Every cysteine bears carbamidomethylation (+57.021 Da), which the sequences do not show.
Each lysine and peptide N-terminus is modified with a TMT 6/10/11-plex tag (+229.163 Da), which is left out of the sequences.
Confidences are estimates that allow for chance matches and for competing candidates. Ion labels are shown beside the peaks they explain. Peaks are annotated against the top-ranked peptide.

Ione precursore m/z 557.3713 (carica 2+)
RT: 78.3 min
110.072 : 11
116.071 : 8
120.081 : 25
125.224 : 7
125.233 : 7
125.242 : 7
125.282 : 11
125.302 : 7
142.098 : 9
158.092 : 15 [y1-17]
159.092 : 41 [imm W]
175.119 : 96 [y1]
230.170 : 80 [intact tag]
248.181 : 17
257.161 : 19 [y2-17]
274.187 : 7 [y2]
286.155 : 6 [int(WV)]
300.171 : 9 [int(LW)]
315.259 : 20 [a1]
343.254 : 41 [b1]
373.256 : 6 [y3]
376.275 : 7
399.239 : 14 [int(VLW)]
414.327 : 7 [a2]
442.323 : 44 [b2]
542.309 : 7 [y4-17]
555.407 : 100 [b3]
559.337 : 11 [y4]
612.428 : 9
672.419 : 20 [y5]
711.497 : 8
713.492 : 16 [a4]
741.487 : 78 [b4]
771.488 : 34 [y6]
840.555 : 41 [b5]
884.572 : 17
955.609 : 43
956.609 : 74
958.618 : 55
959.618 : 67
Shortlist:
  LVLWVVR 99%
Modified residues: only the fixed ones
Formula: C52[13C]4H93N12[15N]O10
Precursor error: +0.7 ppm
Share of listed intensity explained: 65%
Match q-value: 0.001
Organism: Gadus morhua

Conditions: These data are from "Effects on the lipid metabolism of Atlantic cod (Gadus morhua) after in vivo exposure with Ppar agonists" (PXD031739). The sample was prepared from Gadus morhua. Liver lysed in urea, trypsin digested, TMT 10-plex labelled, high-pH reversed-phase fractionated into 8 fractions, 2-hour nano-LC gradient, Q Exactive HF. Experimental condition: material: liver. Digestion of the proteins employed trypsin. The peptide ions were fragmented by HCD.